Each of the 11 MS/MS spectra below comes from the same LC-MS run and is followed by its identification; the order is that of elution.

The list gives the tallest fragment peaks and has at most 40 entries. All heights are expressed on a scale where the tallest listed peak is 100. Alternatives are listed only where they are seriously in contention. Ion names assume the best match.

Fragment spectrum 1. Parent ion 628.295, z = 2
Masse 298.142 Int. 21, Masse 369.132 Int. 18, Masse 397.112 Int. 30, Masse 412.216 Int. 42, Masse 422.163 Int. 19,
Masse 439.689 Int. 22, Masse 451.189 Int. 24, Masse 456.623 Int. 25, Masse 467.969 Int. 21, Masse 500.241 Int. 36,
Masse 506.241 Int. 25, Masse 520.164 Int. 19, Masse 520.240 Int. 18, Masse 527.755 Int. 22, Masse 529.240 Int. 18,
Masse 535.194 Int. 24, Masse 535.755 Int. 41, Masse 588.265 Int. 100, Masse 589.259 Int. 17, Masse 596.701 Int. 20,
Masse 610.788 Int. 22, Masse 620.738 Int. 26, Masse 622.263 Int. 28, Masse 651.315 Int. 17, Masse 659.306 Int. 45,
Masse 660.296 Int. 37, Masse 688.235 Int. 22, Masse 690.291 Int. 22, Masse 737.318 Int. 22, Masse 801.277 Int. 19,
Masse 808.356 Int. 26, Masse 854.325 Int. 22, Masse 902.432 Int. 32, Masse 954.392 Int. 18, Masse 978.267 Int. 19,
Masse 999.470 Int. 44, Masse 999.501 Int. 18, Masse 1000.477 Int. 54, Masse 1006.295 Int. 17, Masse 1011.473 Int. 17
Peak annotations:
588.265	y6
659.306	y7 +A
902.432	y9 +DK
999.470	y10 +P
500.241	y10^2
535.755	y11^2 +A
451.189	b5-H2O
651.315	b7-NH3
412.216	internal APDK
1000.477	y10 iso1
Best match: NAAPDKAPGSGDR
Assignment confidence: probable
Mods: none
Calculated mass: 1254.5953 Da
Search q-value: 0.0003
Order taken from the database: N1-A2, D5-K6, P8-R13

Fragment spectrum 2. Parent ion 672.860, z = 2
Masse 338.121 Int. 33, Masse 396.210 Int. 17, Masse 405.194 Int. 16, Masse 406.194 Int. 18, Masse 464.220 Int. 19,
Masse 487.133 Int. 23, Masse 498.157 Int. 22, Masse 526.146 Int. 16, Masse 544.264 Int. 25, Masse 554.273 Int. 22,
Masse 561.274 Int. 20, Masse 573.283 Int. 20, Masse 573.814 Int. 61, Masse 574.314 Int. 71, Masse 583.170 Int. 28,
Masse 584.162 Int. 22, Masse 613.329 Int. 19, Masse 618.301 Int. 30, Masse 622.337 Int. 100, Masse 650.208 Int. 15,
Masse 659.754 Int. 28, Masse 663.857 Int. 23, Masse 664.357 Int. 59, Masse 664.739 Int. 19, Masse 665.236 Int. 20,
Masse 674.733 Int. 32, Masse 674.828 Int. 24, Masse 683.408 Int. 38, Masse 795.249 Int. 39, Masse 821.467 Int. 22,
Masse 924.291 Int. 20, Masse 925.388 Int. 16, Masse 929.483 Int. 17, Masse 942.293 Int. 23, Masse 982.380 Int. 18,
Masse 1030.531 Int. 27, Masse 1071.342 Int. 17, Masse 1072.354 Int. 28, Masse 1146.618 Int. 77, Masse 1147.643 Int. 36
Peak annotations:
683.408	y7
1146.618	y11
573.814	y11^2
622.337	y12^2 +P
929.483	b9
1030.531	b10 +T
613.329	y12-H2O^2
663.857	precursor-H2O^2
664.357	precursor-NH3^2
561.274	internal PPQTH
574.314	y11^2 iso1
Best match: TPPQTHPVATPAK
Assignment confidence: probable
Mods: none
Calculated mass: 1343.7197 Da
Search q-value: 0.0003
Order taken from the database: P3-H6, P7-A9, P11-K13

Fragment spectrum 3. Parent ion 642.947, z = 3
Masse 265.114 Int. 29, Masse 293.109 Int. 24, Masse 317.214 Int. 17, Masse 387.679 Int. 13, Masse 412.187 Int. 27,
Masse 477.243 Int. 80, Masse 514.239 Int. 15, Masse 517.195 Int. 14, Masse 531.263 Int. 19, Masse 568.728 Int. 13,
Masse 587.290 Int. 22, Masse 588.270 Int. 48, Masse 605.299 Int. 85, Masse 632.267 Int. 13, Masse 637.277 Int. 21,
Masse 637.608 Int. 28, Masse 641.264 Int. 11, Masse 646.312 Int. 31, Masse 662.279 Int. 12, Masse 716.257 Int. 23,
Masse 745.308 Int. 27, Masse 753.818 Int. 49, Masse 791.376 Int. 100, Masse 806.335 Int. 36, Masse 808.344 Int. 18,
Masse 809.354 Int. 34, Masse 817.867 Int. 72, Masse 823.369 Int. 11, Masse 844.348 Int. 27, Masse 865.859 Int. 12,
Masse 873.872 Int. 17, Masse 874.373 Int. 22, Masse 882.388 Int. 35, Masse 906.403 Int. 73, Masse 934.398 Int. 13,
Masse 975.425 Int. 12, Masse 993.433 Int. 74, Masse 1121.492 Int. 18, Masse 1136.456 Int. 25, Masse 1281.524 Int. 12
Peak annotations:
317.214	y3 +LGK
477.243	y4 +C[Carbamidomethyl]
605.299	y5 +Q
791.376	y6 +W
906.403	y7 +D
993.433	y8 +S
1121.492	y9 +Q
1281.524	y10 +C[Carbamidomethyl]
641.264	y10^2
753.818	y12^2 +PQ
817.867	y13^2 +K
882.388	y14^2 +E
293.109	b2 +YE
646.312	b5 +KPQ
806.335	b6 +C[Carbamidomethyl]
934.398	b7 +Q
1136.456	b9 +SD
568.728	b9^2
588.270	y5-NH3
387.679	y6-NH3^2
975.425	y8-H2O
745.308	y12-NH3^2
809.354	y13-NH3^2
873.872	y14-NH3^2
265.114	a2
637.277	precursor-NH3^3
514.239	internal KPQC[Carbamidomethyl]
517.195	internal QSDW
716.257	internal PQC[Carbamidomethyl]QSD
637.608	precursor-NH3^3 iso1
874.373	y14-NH3^2 iso1
Best match: YEKPQC[Carbamidomethyl]QSDWQC[Carbamidomethyl]LGK
Assignment confidence: confident
Mods: carbamidomethylation on C6 and carbamidomethylation on C12
Calculated mass: 1925.8400 Da
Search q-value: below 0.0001
Order taken from the database: P4-Q5, L13-K15

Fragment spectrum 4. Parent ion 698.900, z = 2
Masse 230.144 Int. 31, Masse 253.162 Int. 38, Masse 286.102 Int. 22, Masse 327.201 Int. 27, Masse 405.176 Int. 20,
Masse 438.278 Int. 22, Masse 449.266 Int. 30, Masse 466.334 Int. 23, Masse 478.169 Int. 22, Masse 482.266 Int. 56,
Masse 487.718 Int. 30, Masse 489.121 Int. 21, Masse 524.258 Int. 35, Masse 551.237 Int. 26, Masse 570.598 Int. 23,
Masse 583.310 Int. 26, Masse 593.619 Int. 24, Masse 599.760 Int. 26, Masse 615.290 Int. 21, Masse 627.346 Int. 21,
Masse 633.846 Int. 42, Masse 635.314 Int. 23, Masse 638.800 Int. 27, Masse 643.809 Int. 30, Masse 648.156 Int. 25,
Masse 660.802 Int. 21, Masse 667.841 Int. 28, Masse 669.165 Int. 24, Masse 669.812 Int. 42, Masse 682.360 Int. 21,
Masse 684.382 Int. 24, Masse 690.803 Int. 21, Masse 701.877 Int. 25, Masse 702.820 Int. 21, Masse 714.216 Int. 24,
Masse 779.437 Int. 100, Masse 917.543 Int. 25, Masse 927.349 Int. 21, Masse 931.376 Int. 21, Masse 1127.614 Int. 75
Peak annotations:
1127.614	y9
482.266	b4
583.310	b5 +T
684.382	y5-NH3
449.266	y7-H2O^2
633.846	y10-NH3^2
253.162	b2-NH3
Best match: IRPDTIIQVWR
Assignment confidence: probable
Mods: none
Calculated mass: 1395.7987 Da
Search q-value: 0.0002
Order taken from the database: I1-R2, P3-D4, I6-R11

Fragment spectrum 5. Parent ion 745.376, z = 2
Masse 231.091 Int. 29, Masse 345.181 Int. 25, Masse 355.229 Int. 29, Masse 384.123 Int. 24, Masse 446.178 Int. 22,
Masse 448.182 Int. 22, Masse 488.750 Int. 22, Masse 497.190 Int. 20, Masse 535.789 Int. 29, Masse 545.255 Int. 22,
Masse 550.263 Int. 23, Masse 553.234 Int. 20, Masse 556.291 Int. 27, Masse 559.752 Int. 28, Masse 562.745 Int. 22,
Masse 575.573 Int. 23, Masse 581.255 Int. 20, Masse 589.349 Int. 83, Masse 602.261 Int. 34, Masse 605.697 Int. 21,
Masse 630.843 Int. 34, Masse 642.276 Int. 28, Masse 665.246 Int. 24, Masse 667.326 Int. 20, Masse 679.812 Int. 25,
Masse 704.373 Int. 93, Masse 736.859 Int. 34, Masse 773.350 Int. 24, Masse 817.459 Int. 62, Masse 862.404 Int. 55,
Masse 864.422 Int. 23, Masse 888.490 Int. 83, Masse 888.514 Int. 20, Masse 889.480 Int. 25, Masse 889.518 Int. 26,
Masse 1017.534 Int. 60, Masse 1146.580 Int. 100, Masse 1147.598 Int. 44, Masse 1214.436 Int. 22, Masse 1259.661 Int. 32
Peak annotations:
589.349	y5
704.373	y6 +D
817.459	y7 +L
888.490	y8 +A
1017.534	y9 +E
1146.580	y10 +E
1259.661	y11 +I
602.261	b5
736.859	precursor-NH3^2
Best match: TEIEEALDTDLLK
Assignment confidence: confident
Mods: none
Calculated mass: 1488.7559 Da
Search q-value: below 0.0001
Order taken from the database: T1-E2, T9-K13

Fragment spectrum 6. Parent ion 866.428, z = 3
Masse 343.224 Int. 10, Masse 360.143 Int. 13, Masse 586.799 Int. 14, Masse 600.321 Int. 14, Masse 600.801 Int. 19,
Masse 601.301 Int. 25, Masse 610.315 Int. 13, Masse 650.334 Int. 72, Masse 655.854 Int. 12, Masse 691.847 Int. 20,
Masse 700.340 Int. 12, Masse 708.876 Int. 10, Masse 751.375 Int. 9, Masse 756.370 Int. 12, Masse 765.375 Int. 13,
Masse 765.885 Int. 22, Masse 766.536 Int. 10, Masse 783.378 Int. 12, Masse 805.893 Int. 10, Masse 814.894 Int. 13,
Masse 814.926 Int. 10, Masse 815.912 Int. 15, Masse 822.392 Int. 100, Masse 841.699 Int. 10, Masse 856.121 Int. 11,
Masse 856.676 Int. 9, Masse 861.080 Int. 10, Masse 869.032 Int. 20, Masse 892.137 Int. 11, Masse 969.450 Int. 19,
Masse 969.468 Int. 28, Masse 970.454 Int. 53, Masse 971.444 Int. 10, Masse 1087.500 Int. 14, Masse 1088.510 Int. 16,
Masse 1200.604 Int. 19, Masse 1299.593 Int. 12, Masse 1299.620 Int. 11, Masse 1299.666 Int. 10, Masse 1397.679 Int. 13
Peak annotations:
610.315	y5
822.392	y7 +PD
969.468	y8 +F
1397.679	y12
343.224	b3 +KLT
600.321	b6 +AGE
1087.500	b11
1200.604	b12 +L
600.801	b12^2
1299.666	b13 +V
650.334	b13^2
765.375	b15^2 +TE
814.926	b16^2 +V
1088.510	b21^2
691.847	b14-H2O^2
756.370	b15-H2O^2
805.893	b16-H2O^2
601.301	b12^2 iso1
Best match: KLTAGEAC[Carbamidomethyl]AQGLVTEVFPDSTFQK
Assignment confidence: probable
Mods: carbamidomethylation on C8
Calculated mass: 2596.2843 Da
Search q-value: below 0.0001
Order taken from the database: K1-T3, A4-E6, A7-G11, T14-E15, P18-D19, S20-T21, F22-K24

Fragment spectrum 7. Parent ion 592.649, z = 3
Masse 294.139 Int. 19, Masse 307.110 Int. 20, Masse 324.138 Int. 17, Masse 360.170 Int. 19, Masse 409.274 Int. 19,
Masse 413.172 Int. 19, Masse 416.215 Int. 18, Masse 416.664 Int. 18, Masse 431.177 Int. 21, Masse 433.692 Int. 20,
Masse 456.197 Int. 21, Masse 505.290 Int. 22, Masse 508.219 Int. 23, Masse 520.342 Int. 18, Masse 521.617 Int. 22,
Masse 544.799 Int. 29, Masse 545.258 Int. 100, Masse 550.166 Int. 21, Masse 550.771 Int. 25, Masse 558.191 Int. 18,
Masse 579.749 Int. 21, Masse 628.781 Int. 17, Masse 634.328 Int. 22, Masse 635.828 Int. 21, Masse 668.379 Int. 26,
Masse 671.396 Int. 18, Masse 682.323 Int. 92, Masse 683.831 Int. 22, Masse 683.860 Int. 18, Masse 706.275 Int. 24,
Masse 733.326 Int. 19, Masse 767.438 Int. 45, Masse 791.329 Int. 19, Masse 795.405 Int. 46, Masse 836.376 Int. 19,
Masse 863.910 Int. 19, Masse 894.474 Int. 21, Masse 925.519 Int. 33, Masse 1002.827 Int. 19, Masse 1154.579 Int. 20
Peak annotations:
545.258	y5
682.323	y6 +H
795.405	y7 +I
894.474	y8 +V
294.139	b3-H2O
668.379	internal PVVIMQ
Best match: VDPVVIMQVIHPDGTR
Assignment confidence: probable
Mods: none
Calculated mass: 1774.9400 Da
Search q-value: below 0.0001
Order taken from the database: V1-Q8, P12-R16

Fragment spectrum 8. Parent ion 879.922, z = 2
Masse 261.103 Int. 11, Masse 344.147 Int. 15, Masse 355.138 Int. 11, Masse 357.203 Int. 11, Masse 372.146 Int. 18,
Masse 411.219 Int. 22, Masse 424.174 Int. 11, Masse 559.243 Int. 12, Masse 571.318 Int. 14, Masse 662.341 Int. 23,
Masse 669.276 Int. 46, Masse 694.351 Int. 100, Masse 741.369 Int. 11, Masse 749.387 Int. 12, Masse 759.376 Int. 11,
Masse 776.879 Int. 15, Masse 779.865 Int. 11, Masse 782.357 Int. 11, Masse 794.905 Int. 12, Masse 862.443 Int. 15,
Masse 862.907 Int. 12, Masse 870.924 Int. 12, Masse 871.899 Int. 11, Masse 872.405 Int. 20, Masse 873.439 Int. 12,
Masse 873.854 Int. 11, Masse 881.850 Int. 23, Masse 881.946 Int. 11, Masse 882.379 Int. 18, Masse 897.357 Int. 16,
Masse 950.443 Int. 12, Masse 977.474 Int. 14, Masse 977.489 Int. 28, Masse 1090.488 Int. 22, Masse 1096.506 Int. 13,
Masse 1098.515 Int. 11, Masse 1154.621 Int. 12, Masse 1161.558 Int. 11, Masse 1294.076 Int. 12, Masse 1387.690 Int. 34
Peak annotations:
662.341	y5
977.489	y8 +DSL
1387.690	y12
694.351	y12^2
372.146	b4
669.276	b7 +PAE
782.357	b8 +I
411.219	internal PAEI
Best match: GDAQPAEIDSLWEISK
Assignment confidence: probable
Mods: none
Calculated mass: 1757.8472 Da
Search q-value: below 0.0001
Order taken from the database: G1-Q4, P5-E7, D9-L11, W12-K16

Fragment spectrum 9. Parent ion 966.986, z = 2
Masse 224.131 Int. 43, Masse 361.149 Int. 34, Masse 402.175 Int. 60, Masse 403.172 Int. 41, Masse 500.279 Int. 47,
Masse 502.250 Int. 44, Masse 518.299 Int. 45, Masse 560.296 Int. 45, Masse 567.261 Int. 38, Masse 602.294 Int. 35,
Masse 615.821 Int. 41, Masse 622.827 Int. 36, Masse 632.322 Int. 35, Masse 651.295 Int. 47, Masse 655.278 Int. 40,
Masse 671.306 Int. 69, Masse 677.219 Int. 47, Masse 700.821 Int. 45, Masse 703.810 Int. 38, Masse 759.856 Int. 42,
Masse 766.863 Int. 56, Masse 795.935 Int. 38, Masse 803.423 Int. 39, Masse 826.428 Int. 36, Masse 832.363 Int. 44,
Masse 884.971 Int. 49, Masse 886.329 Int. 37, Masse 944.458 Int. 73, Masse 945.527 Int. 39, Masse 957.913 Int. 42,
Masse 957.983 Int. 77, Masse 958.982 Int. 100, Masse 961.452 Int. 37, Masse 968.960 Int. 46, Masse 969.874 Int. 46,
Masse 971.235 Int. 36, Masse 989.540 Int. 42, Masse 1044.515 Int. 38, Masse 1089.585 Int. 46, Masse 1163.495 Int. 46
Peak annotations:
518.299	y4
989.540	y8
622.827	y11^2 +PSA
402.175	b3 +QLC[Carbamidomethyl]
602.294	b5 +LS
944.458	b9
500.279	y4-H2O
671.306	b6-H2O
957.983	precursor-H2O^2
Best match: QLC[Carbamidomethyl]LSSPSAVSVWTIER
Assignment confidence: probable
Mods: carbamidomethylation on C3
Calculated mass: 1931.9775 Da
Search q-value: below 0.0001
Order taken from the database: Q1-C3, L4-S5, P7-A9, V10-W13, T14-R17

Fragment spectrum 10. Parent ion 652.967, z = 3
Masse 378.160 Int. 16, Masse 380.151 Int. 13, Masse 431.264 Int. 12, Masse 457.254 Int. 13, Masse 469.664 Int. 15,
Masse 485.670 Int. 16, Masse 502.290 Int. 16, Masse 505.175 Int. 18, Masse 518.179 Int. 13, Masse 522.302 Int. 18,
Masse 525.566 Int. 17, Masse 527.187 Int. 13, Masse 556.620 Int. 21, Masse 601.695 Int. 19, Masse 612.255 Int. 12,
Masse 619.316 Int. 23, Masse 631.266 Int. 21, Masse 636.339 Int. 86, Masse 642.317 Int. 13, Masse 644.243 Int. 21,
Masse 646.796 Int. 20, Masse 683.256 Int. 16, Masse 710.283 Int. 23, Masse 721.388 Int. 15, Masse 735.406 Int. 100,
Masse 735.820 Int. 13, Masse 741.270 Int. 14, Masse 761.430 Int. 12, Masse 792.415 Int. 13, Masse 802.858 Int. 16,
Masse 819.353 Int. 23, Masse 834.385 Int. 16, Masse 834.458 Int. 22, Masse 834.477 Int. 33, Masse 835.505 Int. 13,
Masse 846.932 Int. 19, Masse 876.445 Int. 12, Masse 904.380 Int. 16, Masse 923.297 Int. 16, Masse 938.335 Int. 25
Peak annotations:
522.302	y4
636.339	y5 +N
735.406	y6 +V
834.477	y7 +V
631.266	b5
938.335	b7 +C[Carbamidomethyl]M[Oxidation]
619.316	y5-NH3
Best match: WLSDEC[Carbamidomethyl]M[Oxidation]NAVVNFLSR
Assignment confidence: probable
Mods: carbamidomethylation on C6 and oxidation on M7
Calculated mass: 1955.8870 Da
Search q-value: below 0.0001
Order taken from the database: W1-E5, C6-M7, N8-A9, F13-R16

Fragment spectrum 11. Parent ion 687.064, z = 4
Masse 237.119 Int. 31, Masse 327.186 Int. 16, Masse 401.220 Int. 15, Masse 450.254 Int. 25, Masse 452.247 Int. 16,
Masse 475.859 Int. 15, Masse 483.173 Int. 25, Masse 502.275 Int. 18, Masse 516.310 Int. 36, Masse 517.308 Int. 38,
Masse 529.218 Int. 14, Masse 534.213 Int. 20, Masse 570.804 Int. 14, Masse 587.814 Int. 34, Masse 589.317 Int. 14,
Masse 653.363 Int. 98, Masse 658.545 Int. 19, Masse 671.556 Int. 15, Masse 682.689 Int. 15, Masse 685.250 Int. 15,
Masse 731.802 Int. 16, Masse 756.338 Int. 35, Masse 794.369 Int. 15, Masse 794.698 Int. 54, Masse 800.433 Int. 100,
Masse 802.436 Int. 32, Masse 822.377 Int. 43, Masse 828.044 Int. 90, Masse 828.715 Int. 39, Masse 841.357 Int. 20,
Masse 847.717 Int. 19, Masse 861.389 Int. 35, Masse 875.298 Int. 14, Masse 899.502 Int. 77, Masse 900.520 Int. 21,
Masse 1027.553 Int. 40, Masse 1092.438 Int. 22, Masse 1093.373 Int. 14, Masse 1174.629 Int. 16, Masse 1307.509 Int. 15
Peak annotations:
516.310	y4
653.363	y5 +H
327.186	y5^2
800.433	y6 +F
899.502	y7 +V
450.254	y7^2
1027.553	y8 +Q
1174.629	y9 +F
587.814	y9^2
756.338	y18^3
861.389	y21^3 +TTL
237.119	a2
Best match: YTTLSC[Carbamidomethyl]RPC[Carbamidomethyl]DEGMFQVFHDLLR
Assignment confidence: probable
Mods: carbamidomethylation on C6 and carbamidomethylation on C9
Calculated mass: 2744.2509 Da
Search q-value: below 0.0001
Order taken from the database: T2-L4, S5-M13, D19-R22

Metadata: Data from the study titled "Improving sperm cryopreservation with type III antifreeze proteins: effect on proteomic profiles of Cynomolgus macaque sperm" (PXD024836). Protease for the digest: trypsin. The peptides were measured on timsTOF Pro.